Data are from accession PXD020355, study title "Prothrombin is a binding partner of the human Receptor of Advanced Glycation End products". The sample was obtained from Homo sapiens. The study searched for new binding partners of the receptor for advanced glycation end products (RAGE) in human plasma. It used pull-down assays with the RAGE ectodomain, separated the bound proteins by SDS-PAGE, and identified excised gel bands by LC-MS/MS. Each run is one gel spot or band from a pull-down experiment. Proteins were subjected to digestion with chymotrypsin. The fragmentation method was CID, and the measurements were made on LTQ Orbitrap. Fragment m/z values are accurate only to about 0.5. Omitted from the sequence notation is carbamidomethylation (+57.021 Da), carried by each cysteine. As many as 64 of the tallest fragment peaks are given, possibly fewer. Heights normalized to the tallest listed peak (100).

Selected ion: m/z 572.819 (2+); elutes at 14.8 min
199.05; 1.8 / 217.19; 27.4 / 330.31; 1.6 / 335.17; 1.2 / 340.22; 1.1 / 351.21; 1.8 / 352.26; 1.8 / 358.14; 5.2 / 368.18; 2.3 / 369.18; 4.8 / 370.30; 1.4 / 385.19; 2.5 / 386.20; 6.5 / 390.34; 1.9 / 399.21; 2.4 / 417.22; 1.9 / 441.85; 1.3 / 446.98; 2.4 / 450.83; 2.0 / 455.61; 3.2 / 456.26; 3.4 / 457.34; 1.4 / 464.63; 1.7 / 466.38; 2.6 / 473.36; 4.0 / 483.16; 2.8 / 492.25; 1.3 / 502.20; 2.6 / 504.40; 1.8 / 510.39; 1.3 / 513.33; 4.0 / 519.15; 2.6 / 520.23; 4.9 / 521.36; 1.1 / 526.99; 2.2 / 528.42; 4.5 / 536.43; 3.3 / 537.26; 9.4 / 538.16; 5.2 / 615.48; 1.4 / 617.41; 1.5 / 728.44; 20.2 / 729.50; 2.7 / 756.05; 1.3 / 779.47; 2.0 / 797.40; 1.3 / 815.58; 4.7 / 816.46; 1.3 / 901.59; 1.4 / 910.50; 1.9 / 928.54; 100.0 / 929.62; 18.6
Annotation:
- 217.19: y2 +PT
- 358.14: b3 +NSR
- 528.42: b5 +VA
- 728.44: b7 +SI
- 815.58: b8 +S
- 928.54: b9 +L
- 729.50: b7 iso1
- 816.46: b8 iso1
- 929.62: b9 iso1
Proposed sequence: NSRVASISLPT
ID confidence: 0.95
Chemical formula: C48H85N15O17 | Calculated monoisotopic mass: 1143.6248 Da | Intensity explained: 63% | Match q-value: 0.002 | Species: Bos taurus | Order not shown by the fragments: N1-R3, V4-A5, S6-I7, P10-T11